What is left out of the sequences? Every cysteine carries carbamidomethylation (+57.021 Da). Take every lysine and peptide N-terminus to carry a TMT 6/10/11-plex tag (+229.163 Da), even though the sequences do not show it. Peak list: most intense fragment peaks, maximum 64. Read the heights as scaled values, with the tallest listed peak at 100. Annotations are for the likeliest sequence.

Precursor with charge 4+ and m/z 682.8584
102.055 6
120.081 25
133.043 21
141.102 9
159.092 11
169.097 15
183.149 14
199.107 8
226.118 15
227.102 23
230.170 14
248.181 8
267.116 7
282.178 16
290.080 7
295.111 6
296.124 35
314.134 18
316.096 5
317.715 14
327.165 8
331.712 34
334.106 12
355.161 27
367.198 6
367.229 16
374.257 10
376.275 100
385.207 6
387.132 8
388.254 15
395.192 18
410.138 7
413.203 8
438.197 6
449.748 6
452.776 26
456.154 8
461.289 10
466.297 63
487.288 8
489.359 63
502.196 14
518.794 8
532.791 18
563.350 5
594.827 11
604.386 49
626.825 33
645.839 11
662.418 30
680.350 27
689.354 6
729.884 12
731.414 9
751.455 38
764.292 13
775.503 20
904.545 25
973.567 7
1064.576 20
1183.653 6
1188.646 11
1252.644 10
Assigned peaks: 376.275 = y(1), 489.359 = y(2), 604.386 = y(3), 751.455 = y(4), 449.748 = y(5)^2+, 1252.644 = y(9), 626.825 = y(9)^2+, 367.229 = b(1), 466.297 = b(2), 563.350 = b(3), 282.178 = b(3)^2+, 662.418 = b(4), 331.712 = b(4)^2+, 775.503 = b(5), 388.254 = b(5)^2+, 904.545 = b(6), 452.776 = b(6)^2+, 1064.576 = b(7), 532.791 = b(7)^2+, 645.839 = b(9)^2+, 689.354 = b(10)^2+, 1188.646 = y(9)-CH4SO, 594.827 = y(9)-CH4SO^2+, 680.350 = b(10)-H2O^2+, 729.884 = b(11)-H2O^2+, 141.102 = internal-PA-CO, 169.097 = internal-PA, 199.107 = internal-PE-CO, 226.118 = internal-PAG, 227.102 = internal-PE, 267.116 = internal-M(ox)F-CO, 290.080 = internal-EC, 295.111 = internal-M(ox)F, 296.124 = internal-PES-H2O, 314.134 = internal-PES, 316.096 = internal-GEM(ox)-H2O, 334.106 = internal-GEM(ox), 355.161 = internal-PAGE, 387.132 = internal-ECP, 410.138 = internal-M(ox)FD, 413.203 = internal-PESV, 502.196 = internal-PAGEM(ox), 102.055 = immonium E, 120.081 = immonium F, 133.043 = immonium C(cam), 230.170 = whole tag
Sequence: HVPVIECPESVPAGEM(ox)FDIK
How sure: 99%
Precursor mass error: +1.0 ppm
Share of listed intensity explained: 85%
Cleavages seen: 15 of 19
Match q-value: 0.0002
Protein's organism: Oceanidesulfovibrio marinus
Precursor neutral mass: 2727.404 Da

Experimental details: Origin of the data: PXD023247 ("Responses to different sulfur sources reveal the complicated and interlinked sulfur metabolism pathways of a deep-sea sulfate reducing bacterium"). Biological source: Oceanidesulfovibrio marinus. The sample: run type: fraction series; strain: CS1; material: cells. Protease for the digest: trypsin. The instrument was Q Exactive Plus, and the fragmentation method was HCD.